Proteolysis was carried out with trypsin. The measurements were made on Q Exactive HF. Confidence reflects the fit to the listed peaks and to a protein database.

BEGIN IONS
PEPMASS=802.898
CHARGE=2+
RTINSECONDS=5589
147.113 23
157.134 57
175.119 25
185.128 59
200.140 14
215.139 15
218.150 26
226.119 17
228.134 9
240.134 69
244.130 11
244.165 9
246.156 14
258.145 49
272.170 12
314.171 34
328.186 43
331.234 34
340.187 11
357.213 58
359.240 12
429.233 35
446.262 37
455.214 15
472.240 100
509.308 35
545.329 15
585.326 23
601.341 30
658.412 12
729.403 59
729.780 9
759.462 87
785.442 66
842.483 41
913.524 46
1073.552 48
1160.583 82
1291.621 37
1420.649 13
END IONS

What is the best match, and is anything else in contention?
ALEMSC[Carbamidomethyl]AIQNQLAR (high, 99%)

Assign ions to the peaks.
157.134 is a(2), 175.119 is y(1), 185.128 is b(2), 246.156 is y(2), 314.171 is b(3), 359.240 is y(3), 601.341 is y(5), 729.403 is y(6), 842.483 is y(7), 913.524 is y(8), 1073.552 is y(9), 1160.583 is y(10), 1291.621 is y(11)